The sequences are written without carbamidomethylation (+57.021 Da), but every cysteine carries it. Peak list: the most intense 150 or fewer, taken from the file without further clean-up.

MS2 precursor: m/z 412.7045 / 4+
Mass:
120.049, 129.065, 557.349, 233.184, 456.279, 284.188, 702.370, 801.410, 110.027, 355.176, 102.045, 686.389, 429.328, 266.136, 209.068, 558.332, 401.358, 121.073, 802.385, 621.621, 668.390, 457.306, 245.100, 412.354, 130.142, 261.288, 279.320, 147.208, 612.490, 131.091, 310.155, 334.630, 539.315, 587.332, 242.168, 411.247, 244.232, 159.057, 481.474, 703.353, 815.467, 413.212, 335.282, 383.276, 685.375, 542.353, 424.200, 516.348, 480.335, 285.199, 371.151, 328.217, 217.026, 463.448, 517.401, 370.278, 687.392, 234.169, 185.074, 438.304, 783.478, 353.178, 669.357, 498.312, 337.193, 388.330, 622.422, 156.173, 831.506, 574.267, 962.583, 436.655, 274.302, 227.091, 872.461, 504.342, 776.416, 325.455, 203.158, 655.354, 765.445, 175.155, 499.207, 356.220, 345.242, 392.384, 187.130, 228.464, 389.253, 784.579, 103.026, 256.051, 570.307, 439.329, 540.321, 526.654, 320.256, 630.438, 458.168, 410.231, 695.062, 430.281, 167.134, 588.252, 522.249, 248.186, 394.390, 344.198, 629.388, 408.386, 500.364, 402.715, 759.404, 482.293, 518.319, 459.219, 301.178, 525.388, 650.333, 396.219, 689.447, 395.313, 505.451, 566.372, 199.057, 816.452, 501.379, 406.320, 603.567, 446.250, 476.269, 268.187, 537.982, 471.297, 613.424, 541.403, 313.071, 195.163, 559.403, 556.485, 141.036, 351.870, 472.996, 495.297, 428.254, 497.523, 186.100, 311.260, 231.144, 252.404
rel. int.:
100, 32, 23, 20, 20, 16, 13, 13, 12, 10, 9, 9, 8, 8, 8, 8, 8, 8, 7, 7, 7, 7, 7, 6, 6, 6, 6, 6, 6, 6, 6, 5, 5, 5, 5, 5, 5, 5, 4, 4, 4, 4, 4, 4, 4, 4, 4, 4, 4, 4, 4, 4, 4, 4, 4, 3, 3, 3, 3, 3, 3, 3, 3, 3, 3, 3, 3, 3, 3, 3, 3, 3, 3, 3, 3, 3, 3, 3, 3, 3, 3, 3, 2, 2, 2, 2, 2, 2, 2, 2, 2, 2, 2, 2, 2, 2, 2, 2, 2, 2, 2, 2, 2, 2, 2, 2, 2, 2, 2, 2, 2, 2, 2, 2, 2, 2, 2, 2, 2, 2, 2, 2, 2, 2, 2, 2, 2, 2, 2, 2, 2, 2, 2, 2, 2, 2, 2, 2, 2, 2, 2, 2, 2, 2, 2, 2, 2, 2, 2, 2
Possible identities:
  FLKQGDSADETTAHK [0.60]
Measured neutral mass: 1646.789 Da
Ions assigned:
389.253: b3

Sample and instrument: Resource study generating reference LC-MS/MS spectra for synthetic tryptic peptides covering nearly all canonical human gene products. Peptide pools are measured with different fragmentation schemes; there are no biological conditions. Recorded for this sample: run type: standard. Precursor fragmentation: HCD. The sample consists of synthetic peptides.